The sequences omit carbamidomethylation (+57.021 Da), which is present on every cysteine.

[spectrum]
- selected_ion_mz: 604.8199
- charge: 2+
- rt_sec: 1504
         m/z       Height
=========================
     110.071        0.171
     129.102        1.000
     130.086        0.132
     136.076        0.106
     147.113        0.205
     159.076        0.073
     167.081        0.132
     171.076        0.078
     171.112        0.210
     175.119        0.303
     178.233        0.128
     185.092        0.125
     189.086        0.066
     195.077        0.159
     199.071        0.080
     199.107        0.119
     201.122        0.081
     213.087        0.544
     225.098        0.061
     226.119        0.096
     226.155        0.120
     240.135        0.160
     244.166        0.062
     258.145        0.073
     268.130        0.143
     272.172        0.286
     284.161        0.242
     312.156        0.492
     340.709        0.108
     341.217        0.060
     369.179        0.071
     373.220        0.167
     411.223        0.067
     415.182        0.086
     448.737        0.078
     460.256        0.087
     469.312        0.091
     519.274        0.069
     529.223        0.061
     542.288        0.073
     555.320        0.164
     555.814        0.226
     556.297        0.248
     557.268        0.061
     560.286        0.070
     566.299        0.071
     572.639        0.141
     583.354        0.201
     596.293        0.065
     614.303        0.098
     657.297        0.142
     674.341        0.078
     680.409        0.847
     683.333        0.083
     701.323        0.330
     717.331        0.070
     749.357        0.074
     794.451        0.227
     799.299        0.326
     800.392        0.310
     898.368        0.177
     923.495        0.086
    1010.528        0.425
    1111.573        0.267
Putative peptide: PTSENPPLPTR (prob. 99%)
Theoretical neutral mass: 1207.6197 Da; Mass error: +4.6 ppm; Matched intensity: 30%; Neutral mass: 1207.625 Da; Cleavage: one end was not made by the enzyme
Fragment assignments: 171.112 = a2, 175.119 = y1, 199.107 = b2, 258.145 = a3, 268.130 = b3-H2O, 340.709 = y6(2+), 373.220 = y3, 415.182 = b4, 529.223 = b5, 583.354 = y5, 680.409 = y6, 794.451 = y7, 923.495 = y8, 1010.528 = y9, 1111.573 = y10

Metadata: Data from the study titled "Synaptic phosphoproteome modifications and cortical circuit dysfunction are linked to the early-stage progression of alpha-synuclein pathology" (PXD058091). The biological material was derived from Mus musculus. Cleaved with trypsin. MS instrument: Orbitrap Fusion Lumos | fragmentation: HCD.